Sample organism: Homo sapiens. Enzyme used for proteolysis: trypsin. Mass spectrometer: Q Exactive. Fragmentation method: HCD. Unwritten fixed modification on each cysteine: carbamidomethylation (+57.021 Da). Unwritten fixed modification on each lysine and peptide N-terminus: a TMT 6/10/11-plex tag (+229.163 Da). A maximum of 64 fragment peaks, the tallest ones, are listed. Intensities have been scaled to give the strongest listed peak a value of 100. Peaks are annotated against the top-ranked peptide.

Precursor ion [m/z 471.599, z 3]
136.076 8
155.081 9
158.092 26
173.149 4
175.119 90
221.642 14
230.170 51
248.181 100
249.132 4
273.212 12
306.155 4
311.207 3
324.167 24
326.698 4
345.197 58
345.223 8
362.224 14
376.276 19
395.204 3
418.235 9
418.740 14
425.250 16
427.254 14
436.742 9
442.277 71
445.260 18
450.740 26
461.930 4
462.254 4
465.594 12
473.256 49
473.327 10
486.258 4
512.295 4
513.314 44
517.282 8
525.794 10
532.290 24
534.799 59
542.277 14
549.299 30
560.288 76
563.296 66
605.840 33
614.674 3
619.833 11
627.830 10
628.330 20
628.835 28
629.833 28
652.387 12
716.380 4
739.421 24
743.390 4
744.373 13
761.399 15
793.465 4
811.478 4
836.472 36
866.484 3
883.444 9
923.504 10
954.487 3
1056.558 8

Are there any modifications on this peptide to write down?
None.

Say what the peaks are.
y1 +R at 175.12 | y3 +GL at 345.22 | y4 +P at 442.28 | y4²⁺ at 221.64 | y5 +A at 513.31 | y8²⁺ +PSR at 427.25 | y10²⁺ +QS at 534.80 | b1 +D at 345.20 | b2 +Q at 473.26 | b3 +S at 560.29 | b5 +PS at 744.37 | b6²⁺ +R at 450.74 | b7²⁺ +A at 486.26 | b9²⁺ +PG at 563.30 | b10²⁺ +L at 619.83 | y1-NH3 at 158.09 | y4-NH3 at 425.25 | y6-NH3 at 652.39 | y6-NH3²⁺ at 326.70 | y7-NH3 at 739.42 | y8-NH3 at 836.47 | y8-NH3²⁺ at 418.74 | y9-NH3 at 923.50 | y9-NH3²⁺ at 462.25 | y10-H2O²⁺ at 525.79 | b3-H2O at 542.28 | b6-NH3 at 883.44 | b7-NH3 at 954.49 | a2 at 445.26 | a3 at 532.29 | a5 at 716.38 | precursor-H2O³⁺ at 465.59 | int. PG at 155.08 | cleaved tag at 230.17

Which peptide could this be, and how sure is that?
DQSPSRAPGLR, probability 99%